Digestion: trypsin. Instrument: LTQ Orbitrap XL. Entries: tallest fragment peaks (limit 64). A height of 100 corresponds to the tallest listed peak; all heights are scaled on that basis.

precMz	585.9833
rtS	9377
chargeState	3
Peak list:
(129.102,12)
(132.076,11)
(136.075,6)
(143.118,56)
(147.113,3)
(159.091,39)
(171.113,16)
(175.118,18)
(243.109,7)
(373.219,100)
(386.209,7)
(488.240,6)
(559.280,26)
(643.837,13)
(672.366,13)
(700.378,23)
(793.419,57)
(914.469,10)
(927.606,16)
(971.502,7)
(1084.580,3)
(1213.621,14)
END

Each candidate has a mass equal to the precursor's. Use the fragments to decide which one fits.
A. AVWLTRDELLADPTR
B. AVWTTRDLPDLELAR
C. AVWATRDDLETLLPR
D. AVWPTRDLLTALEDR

A; AVWLTRDELLADPTR. How many b and y ions does each candidate match? 11 for A, 5 for B, 4 for C and 4 for D.

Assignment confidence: 99%
Marked peaks:
| m/z | ion |
|---|---|
| 143.12 | a2 |
| 159.09 | W immonium |
| 171.11 | b2 |
| 175.12 | y1 |
| 373.22 | y3 |
| 488.24 | y4 |
| 559.28 | y5 |
| 643.84 | y11²⁺ |
| 672.37 | y6 |
| 700.38 | y12²⁺ |
| 793.42 | y13²⁺ |
| 971.50 | b8 |
| 1084.58 | b9 |